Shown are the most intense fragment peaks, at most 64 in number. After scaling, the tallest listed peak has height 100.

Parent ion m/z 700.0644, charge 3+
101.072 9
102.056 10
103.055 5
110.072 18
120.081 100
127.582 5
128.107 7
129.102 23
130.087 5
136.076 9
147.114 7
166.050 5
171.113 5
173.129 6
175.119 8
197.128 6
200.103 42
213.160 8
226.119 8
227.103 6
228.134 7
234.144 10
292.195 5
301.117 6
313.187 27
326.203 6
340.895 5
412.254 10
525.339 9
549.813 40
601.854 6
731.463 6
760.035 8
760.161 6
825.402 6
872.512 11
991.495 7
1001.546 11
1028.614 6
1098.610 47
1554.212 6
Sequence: AQLVLVGATFPEGLNQLLSK [fairly high]
Calculated mass: 2097.1834 Da; Matched intensity: 72%; Backbone bonds with an ion: 9 of 19; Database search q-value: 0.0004; Protein: Probable ATP-dependent RNA helicase DDX28 (Ddx28, Q9CWT6); Protein's organism: Mus musculus; Observed mass: 2097.171 Da; Order taken from the database: A1-Q2, V6-F10, G13-L18
What each peak is: imm(Q) (101.072) | imm(E) (102.056) | imm(F) (120.081) | y1-H2O+ (129.102) | y1-NH3+ (130.087) | y1+ (147.114) | internal-GL (171.113) | b2+ (200.103) | internal-LV (213.160) | internal-PE (227.103) | internal-LN (228.134) | y2+ (234.144) | b3+ (313.187) | b4+ (412.254) | b5+ (525.339) | y10++ (549.813) | y8+ (872.512) | y9+ (1001.546) | y10+ (1098.610)

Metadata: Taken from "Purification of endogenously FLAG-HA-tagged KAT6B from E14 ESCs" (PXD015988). Species of origin: Mus musculus. Recorded for this sample: strain: E14 embryonic stem cells; material: nuclear extract; genotype: endogenous N-terminal FLAG-HA-tagged Kat6b; treatment: FLAG affinity purification, bait KAT6B; extract: anti-FLAG pull-down eluate, in-gel trypsin digest. Protease: trypsin. The peptide ions were fragmented by HCD; the mass spectrometer was Orbitrap Fusion Lumos.